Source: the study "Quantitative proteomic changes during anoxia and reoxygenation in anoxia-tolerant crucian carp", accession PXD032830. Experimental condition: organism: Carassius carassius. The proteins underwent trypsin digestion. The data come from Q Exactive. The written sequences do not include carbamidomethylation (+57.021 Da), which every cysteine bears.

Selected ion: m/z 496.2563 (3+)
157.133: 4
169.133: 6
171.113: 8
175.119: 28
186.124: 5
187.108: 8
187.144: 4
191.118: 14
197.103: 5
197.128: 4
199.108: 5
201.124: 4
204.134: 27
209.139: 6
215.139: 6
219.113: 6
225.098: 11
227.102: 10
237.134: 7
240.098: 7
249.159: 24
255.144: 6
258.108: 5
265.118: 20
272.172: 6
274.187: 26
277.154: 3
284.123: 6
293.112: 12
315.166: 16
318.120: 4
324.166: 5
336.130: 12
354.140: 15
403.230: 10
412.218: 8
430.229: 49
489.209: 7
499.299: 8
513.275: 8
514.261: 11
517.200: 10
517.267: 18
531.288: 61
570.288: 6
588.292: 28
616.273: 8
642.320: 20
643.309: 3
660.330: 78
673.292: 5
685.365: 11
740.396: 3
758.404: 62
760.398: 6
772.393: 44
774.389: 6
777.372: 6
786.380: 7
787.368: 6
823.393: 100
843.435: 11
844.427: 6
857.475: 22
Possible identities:
1. IYESHVGIASPEGK: secure, 99%
PTMs: none | Elemental formula: C66H103N17O22 | Monoisotopic mass: 1485.7464 Da | Precursor error: +0.5 ppm | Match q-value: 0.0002
Fragment ions: 204.134 = y(2); 430.229 = y(4); 517.267 = y(5); 588.292 = y(6); 758.404 = y(8); 857.475 = y(9); 277.154 = b(2); 786.380 = b(7); 642.320 = b(12)^2+; 186.124 = y(2)-18; 187.108 = y(2)-17; 315.166 = y(3)-18; 412.218 = y(4)-18; 570.288 = y(6)-18; 740.396 = y(8)-18; 249.159 = a(2); 284.123 = internal PEG; 324.166 = internal SHV; 336.130 = internal ESH-18; 354.140 = internal ESH; 517.200 = internal YESH